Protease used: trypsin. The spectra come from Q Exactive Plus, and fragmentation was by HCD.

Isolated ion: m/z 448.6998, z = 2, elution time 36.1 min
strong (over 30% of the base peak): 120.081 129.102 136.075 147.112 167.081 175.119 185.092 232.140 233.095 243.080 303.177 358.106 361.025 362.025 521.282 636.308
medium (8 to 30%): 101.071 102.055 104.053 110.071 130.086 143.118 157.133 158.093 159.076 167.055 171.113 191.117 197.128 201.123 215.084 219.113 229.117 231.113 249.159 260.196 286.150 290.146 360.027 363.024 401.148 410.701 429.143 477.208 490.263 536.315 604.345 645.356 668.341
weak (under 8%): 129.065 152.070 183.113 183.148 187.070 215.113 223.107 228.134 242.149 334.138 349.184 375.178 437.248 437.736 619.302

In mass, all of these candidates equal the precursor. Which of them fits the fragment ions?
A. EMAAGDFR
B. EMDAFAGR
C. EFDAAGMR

(B)
b and y ions with a match: 2 for A, 5 for B and 1 for C.

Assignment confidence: confident
Peak annotations:
101.071 → int(AG-CO)
102.055 → a1
104.053 → M immonium
120.081 → F immonium
129.065 → int(AG)
158.093 → y1-NH3
159.076 → int(DA-CO)
175.119 → y1
187.070 → int(DA)
191.117 → int(AF-CO)
215.113 → y2-NH3
219.113 → int(AF)
232.140 → y2
233.095 → a2
243.080 → b2-H2O
286.150 → y3-NH3
303.177 → y3
334.138 → int(DAF)
358.106 → b3-H2O
429.143 → b4-H2O
521.282 → y5
636.308 → y6